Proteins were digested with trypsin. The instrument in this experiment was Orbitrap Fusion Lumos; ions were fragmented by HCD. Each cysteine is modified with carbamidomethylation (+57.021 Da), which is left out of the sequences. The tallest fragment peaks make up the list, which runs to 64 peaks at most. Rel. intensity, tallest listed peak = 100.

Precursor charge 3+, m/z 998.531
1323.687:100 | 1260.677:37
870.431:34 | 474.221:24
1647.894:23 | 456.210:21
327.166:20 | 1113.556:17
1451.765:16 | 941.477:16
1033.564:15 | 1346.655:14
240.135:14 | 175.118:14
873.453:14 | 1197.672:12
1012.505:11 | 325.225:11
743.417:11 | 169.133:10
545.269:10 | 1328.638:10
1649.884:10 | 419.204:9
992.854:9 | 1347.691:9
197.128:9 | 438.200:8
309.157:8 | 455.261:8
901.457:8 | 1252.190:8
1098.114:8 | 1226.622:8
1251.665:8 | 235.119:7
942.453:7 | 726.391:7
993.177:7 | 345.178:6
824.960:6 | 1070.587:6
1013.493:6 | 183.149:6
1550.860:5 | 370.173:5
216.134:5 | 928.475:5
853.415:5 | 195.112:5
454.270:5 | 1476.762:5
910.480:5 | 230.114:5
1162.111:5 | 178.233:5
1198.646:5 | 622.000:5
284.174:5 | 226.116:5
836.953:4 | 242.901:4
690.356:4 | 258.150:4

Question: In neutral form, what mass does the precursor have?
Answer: Result 2992.571 Da; calc: (m/z − 1.00728) × 3.

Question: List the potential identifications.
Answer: {"ESKEPTQKPSPHPVKPLTAAPVEASPDR": "very strong"}

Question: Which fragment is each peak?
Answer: PV-CO internal 169.13, y1 175.12, PV internal 197.13, SK internal 216.13, TQ internal 230.11, PH internal 235.12, AAP internal 240.14, PVK internal 325.23, b3-H2O 327.17, b3 345.18, y3-NH3 370.17, PSPH internal 419.20, PTQK internal 455.26, b4-H2O 456.21, b4 474.22, y5 545.27, y14²⁺ 726.39, y8-NH3 853.42, y8 870.43, b8-H2O 910.48, b8 928.48, y9 941.48, parent-NH3³⁺ 992.85, y10 1012.51, y20²⁺ 1033.56, y11 1113.56, y12 1226.62, b24-H2O²⁺ 1251.67, y24-NH3²⁺ 1252.19, b24²⁺ 1260.68, y13 1323.69, b12-H2O 1328.64, b12 1346.66, y14 1451.77, y15 1550.86, y16 1647.89

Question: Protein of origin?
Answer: Rab11 family-interacting protein 5 (Rab11fip5, Q8R361), residues 506 to 533.